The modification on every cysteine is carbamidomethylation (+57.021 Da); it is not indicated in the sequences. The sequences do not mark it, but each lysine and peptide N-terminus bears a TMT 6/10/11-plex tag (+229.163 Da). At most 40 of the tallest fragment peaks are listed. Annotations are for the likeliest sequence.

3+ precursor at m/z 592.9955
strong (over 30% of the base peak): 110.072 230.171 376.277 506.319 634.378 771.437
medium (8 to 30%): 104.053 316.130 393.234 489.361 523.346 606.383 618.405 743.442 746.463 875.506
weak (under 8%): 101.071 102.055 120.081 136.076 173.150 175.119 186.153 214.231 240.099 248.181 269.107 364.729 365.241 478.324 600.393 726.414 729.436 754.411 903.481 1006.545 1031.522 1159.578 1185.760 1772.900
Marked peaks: 101.071 (Q immonium) | 102.055 (E immonium) | 104.053 (M immonium) | 110.072 (H immonium) | 136.076 (Y immonium) | 230.171 (intact tag) | 269.107 (int HM) | 364.729 (y_4-H2O(2+)) | 365.241 (a_1) | 376.277 (y_1) | 393.234 (b_1) | 478.324 (a_2) | 489.361 (y_2) | 506.319 (b_2) | 600.393 (y_3-H2O) | 606.383 (a_3) | 618.405 (y_3) | 634.378 (b_3) | 729.436 (y_4-NH3) | 743.442 (a_4) | 746.463 (y_4) | 754.411 (b_4-NH3) | 771.437 (b_4) | 875.506 (y_5) | 1006.545 (y_6) | 1031.522 (b_6) | 1159.578 (b_7)
Best hit: YIQHMEQELK - 99%
Error: +0.0 ppm; Intensity explained: 88%; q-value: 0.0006; Source protein: E3 ubiquitin-protein ligase RNF25 (RNF25, Q96BH1); Location: 165-174; Organism: Homo sapiens; Order taken from the database: none

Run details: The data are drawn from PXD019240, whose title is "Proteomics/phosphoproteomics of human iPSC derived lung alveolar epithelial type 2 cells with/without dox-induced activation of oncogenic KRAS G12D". The sample derives from Homo sapiens. Experimental condition: strain: iPSC line with NKX2-1 GFP and SFTPC tdTomato reporters; material: iPSC-derived alveolar epithelial type 2 cells; genotype: doxycycline-inducible KRAS G12D in AAVS1; extract: whole proteome; tmt mix: doxycycline vs vehicle. Peptides were produced with trypsin as the protease. The data come from Q Exactive HF-X. The peak lists were processed by MaxQuant, which moves fragments of known charge to their 1+ m/z.